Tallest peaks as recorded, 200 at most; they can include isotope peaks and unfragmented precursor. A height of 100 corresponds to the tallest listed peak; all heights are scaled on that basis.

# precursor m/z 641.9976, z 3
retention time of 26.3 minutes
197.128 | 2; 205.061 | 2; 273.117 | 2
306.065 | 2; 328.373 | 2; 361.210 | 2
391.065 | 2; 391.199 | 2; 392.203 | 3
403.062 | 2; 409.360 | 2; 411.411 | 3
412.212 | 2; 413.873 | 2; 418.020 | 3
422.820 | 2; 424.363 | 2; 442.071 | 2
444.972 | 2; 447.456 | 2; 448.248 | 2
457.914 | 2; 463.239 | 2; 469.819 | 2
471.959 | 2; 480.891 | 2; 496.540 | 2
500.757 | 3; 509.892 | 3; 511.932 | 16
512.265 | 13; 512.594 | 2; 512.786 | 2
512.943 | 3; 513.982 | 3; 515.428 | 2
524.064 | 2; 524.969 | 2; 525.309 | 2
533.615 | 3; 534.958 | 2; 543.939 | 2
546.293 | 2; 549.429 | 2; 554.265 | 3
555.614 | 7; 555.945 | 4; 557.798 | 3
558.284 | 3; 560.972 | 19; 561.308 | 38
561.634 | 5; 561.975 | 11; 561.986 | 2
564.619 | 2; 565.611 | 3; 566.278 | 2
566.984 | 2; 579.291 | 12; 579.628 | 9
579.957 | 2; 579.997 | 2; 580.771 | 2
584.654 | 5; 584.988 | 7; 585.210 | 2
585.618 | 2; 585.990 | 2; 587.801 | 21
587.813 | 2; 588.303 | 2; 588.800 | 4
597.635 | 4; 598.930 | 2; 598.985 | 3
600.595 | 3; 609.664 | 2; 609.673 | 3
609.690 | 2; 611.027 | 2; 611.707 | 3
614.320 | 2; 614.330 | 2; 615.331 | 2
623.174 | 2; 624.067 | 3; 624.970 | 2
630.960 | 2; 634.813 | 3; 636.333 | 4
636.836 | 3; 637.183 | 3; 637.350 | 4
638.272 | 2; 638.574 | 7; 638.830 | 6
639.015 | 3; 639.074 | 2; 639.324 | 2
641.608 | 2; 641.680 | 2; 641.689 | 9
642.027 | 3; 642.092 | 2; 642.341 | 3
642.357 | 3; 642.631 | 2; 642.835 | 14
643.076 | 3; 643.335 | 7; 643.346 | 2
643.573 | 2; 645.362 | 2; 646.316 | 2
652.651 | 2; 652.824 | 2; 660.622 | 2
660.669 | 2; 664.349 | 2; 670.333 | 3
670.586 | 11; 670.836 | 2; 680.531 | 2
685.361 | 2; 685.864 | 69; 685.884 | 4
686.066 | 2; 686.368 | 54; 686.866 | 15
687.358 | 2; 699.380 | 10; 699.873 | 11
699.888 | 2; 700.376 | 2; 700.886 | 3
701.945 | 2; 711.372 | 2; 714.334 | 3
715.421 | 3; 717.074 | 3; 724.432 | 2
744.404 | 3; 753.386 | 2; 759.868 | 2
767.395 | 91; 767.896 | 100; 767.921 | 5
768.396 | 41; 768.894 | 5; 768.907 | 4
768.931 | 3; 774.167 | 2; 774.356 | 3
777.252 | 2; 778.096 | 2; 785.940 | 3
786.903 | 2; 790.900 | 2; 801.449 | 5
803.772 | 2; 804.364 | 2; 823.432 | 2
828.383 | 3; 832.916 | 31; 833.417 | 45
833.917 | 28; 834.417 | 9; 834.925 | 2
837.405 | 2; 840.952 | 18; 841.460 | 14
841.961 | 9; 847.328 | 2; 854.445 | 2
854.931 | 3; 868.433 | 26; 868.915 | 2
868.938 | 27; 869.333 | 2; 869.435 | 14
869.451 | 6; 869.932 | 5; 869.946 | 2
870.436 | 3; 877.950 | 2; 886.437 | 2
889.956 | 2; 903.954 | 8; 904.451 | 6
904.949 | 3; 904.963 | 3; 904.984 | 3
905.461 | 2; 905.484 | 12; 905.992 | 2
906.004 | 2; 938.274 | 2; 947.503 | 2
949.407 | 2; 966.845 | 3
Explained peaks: y4 (391.199); y5 (554.265); b12++ (587.801); b13++ (636.333); b14++ (685.864); b15++ (767.395); b16++ (832.916); b17++ (868.433); b18++ (903.954); b12-NH3++ (579.291); b12++ M+1 (588.303); b13++ M+1 (636.836); b14++ M+1 (686.368); b14++ M+2 (686.866); b15++ M+1 (767.896); b15++ M+2 (768.396); b15++ M+3 (768.894); b16++ M+1 (833.417); b16++ M+2 (833.917); b16++ M+3 (834.417); b17++ M+1 (868.938); b17++ M+2 (869.435); b17++ M+3 (869.932); b18++ M+1 (904.451); b18++ M+2 (904.949)
Rank 1: KGNYAERVGAGAPVYMAAV (fairly high)
Modifications: none
Error: +1.9 ppm
Intensity explained: 50%
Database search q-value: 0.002
Precursor neutral mass: 1922.971 Da
Order taken from the database: K1-A12

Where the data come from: Sampled organism(s): Mus musculus. Sample details: material: kidney; extract: endogenous peptide extract. Prep note: protease digestion skipped. Instrument used: timsTOF HT.